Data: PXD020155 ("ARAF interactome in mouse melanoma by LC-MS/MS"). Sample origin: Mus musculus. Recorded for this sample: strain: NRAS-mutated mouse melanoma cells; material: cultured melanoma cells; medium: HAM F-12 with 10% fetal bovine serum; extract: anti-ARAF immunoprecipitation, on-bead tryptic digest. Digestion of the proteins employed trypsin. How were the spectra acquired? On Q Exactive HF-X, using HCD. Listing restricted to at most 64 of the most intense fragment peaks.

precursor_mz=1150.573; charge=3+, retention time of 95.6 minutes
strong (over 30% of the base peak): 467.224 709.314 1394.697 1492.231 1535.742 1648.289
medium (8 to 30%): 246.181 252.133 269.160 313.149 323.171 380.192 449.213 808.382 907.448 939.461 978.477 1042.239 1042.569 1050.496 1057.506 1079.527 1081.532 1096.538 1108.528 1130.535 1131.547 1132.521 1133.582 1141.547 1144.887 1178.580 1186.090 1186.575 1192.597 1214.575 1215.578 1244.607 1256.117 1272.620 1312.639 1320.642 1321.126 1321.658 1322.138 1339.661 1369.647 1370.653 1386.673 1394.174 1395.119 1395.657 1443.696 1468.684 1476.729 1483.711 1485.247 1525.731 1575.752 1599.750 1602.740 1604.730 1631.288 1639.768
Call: GPPQSPVFEGVYNNSRMLHFLTAVVGSTCDVK [99%]
Calculated mass: 3448.6908 Da
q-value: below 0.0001
From protein: Ataxin-2-like protein (Atxn2l, Q7TQH0)
Position in protein: 105-136
Order not fixed by the main ion series: G1-P2, G10-Y12, N13-L18, G26-D30, V31-K32
Explained peaks:
* 246.181 = y2
* 252.133 = b3
* 313.149 = int PQS
* 323.171 = int PPQ
* 380.192 = b4
* 449.213 = b5-H2O
* 467.224 = b5
* 709.314 = y7
* 808.382 = y8
* 907.448 = y9
* 939.461 = b9
* 978.477 = y10
* 1079.527 = y11
* 1096.538 = y20^2
* 1144.887 = p-NH3^3
* 1186.090 = b21^2
* 1192.597 = y12
* 1256.117 = y23^2
* 1312.639 = b24-H2O^2
* 1320.642 = y24^2
* 1321.658 = b24^2
* 1339.661 = y13
* 1394.174 = y25^2
* 1443.696 = y26^2
* 1468.684 = b14-H2O
* 1476.729 = y14
* 1483.711 = y27-NH3^2
* 1485.247 = b28-NH3^2
* 1492.231 = y27^2
* 1535.742 = y28^2
* 1599.750 = y29^2
* 1602.740 = b30^2
* 1639.768 = y30-NH3^2
* 1648.289 = y30^2